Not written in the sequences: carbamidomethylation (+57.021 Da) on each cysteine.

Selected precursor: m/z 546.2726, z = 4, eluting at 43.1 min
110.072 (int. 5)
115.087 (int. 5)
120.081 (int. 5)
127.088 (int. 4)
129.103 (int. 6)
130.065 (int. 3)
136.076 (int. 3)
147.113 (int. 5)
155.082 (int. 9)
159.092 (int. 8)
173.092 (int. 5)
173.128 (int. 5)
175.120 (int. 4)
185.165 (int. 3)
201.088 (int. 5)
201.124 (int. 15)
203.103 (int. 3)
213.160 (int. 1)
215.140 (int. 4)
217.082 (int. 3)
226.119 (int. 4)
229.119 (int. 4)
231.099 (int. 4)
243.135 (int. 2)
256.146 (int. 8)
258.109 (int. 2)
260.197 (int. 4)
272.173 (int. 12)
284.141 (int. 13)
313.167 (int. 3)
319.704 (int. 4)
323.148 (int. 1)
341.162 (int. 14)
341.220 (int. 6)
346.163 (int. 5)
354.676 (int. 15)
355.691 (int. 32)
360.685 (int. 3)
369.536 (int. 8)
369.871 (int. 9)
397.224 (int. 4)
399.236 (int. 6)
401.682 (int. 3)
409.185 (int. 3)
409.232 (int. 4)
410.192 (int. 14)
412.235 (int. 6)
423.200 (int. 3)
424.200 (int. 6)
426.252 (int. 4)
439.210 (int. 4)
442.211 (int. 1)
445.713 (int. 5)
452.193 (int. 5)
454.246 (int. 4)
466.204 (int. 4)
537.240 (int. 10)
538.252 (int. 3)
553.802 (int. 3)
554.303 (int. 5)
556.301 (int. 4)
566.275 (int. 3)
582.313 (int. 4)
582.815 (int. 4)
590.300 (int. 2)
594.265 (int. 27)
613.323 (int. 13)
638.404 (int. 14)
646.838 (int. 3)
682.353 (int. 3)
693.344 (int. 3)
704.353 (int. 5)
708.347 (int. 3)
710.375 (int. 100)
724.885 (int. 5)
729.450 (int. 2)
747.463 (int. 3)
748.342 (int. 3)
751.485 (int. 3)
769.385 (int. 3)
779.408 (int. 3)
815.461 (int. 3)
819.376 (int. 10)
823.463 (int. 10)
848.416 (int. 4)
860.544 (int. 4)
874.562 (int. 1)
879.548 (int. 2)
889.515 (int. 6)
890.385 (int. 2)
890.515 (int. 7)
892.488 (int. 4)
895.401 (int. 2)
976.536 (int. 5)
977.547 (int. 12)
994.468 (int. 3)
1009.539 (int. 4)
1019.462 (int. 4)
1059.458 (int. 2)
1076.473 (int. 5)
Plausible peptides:
* AAEHGAGPQAEGPWLPGFHPR (confidence 0.99)
Modified residues: none
Molecular formula: C99H140N30O27
Calculated mass: 2181.0504 Da
Explained intensity: 65%
Backbone bonds with an ion: 18 of 20
Source protein: Probable tRNA (uracil-O(2)-)-methyltransferase (TRMT44, Q8IYL2)
Identified fragments: 110.072 is immonium H | 115.087 is a2 | 120.081 is immonium F | 127.088 is internal GP-CO | 155.082 is internal GP | 159.092 is immonium W | 173.092 is internal AE-CO | 175.120 is y1 | 201.088 is internal AE | 226.119 is internal PQ | 256.146 is internal PW-CO | 258.109 is internal AEG | 272.173 is y2 | 284.141 is internal PW | 323.148 is internal HGAG | 341.162 is internal GPW | 346.163 is b8 2+ | 355.691 is y6 2+ | 369.536 is y9 3+ | 369.871 is y9 3+ M+1 | 397.224 is internal PWL | 401.682 is b9-NH3 2+ | 409.185 is b4 | 409.232 is y3 | 410.192 is b9 2+ | 412.235 is y7 2+ | 439.210 is internal PGFH | 445.713 is b10 2+ | 454.246 is internal GPWL | 466.204 is b5 | 537.240 is b6 | 553.802 is y9 2+ | 556.301 is y4 | 566.275 is a7 | 582.313 is y10 2+ | 582.815 is y10 2+ M+1 | 594.265 is b7 | 613.323 is y5 | 646.838 is y11 2+ | 682.353 is y12 2+ | 693.344 is y6-NH3 | 704.353 is y20 3+ | 710.375 is y6 | 819.376 is b9 | 823.463 is y7 | 1009.539 is y8 | 1019.462 is b11 | 1059.458 is b12-NH3 | 1076.473 is b12

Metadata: This one is from Homo sapiens. Which fragmentation method? HCD.